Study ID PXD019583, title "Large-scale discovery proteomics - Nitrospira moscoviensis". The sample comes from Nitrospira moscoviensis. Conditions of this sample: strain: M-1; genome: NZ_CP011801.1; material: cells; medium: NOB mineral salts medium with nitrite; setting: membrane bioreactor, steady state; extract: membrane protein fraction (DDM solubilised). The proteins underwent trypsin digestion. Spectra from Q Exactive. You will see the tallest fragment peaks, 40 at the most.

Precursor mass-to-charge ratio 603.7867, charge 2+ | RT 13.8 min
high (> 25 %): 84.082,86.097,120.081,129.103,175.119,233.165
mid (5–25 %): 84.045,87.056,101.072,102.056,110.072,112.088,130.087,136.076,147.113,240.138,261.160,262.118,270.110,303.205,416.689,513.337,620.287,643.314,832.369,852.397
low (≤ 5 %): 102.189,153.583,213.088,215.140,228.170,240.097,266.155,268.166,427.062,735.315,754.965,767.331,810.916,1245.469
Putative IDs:
- IFNPDGSEAEK (99%)
Mods: none
Molecular formula: C52H79N13O20
Explained intensity: 73%
Cleavages seen: 5 of 10
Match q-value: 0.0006
Stretches of unproven order: I1-F2, G6-E10
Interpreted peaks: imm E-H2O (84.045), imm K-NH3 (84.082), imm L/I (86.097), imm N (87.056), imm E (102.056), imm F (120.081), y1-H2O (129.103), y1-NH3 (130.087), y1 (147.113), int(PD) (213.088), a2 (233.165), b2 (261.160), int(FN) (262.118), int(PDG) (270.110), y8++ (416.689), y6 (620.287), y7 (735.315), y8 (832.369)